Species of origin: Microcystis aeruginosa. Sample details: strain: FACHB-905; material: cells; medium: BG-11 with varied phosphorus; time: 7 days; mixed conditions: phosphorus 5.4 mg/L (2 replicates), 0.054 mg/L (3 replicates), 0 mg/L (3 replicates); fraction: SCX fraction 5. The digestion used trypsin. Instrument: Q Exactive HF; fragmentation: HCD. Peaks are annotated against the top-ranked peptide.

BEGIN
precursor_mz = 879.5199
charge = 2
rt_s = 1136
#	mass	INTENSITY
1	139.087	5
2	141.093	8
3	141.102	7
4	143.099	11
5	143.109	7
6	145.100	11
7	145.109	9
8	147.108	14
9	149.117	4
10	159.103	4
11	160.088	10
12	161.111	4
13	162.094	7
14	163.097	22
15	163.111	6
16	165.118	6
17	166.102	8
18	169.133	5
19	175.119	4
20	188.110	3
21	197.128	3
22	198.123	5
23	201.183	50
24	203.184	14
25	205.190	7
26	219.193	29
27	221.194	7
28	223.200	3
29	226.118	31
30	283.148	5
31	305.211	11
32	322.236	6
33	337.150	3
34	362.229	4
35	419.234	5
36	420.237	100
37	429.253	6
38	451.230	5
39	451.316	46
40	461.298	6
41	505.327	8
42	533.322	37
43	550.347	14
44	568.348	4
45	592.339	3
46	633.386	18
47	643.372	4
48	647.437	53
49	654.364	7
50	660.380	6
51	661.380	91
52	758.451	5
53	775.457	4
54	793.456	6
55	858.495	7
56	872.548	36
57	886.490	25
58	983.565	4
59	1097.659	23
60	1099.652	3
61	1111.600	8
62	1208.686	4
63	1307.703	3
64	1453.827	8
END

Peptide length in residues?
Residues: 10.

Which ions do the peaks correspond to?
451.32 (y1 +K(itraq8)), 647.44 (y3 +PV), 872.55 (y5 +PQ), 1097.66 (y7 +PQ), 420.24 (b1 +(itraq8)-D), 533.32 (b2 +L), 661.38 (b3 +Q), 886.49 (b5 +PQ), 1111.60 (b7 +PQ), 1208.69 (y8-17), 643.37 (b3-18), 505.33 (a2), 633.39 (a3), 858.50 (a5), 169.13 (int(PV-28)), 197.13 (int(PV)), 198.12 (int(QP-28)), 226.12 (int(QP)), 451.23 (int(QPQP)), 305.21 (cleaved tag)

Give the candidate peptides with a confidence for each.
(itraq8)-DLQPQPQPVK(itraq8)
Match confidence: almost certain
Runners-up: -